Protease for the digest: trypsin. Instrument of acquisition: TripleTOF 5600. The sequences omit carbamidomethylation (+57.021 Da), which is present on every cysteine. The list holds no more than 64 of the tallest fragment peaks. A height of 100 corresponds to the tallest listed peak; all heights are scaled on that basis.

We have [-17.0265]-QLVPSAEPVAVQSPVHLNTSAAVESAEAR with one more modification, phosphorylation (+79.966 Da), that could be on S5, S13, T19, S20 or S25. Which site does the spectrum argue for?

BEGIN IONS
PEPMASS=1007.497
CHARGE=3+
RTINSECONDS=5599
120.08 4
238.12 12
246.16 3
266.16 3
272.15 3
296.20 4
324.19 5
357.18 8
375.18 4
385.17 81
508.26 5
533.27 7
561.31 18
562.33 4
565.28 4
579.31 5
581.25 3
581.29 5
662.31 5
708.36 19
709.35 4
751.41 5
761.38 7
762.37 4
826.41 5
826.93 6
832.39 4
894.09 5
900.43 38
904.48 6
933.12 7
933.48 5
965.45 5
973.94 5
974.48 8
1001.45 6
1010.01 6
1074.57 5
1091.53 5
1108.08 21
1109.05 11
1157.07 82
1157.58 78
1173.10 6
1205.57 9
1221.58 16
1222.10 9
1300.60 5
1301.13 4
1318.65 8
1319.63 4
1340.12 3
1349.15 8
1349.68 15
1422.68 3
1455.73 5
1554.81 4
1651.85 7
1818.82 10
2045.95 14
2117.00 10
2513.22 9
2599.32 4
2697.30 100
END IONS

It is on S13, making the peptide [-17.0265]-QLVPSAEPVAVQS[+79.9663]PVHLNTSAAVESAEAR. y12 at 1205.57, y13 at 1318.65 and y16 at 1651.85 can be explained by S13 but not by T19. A modification at S13 accounts for y12 at 1205.57, y13 at 1318.65 and y16 at 1651.85, whereas one at S20 does not. ion(s): b7 at 708.36, y22++ at 1157.07 and y23++ at 1221.58 | fits: S13 | does not fit: S5.

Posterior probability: 99%
Annotated peaks: y2 (246.16), y5 (533.27), y6 (662.31), y7 (761.38), y11 (1091.53), y12 (1205.57), y13 (1318.65), y14 (1455.73), y15 (1554.81), y16 (1651.85), y16++ (826.41), y17 (1818.82), y18++ (973.94), y19 (2045.95), y20 (2117.00), y22++ (1157.07), y23++ (1221.58), y24 (2513.22), y25++ (1300.60), y26 (2697.30), y26++ (1349.15), b3 (324.19), b6 (579.31), b7 (708.36), b9 (904.48), b11 (1074.57), y18-NH3++ (965.45), y19-H3PO4++ (974.48), y20-H3PO4++ (1010.01), y22-H3PO4++ (1108.08), y26-H3PO4 (2599.32), y26-H2O++ (1340.12), y27-H3PO4++ (1349.68), b6-H2O (561.31), a3 (296.20), internal-PSAE (385.17), internal-PSAEPV (581.29)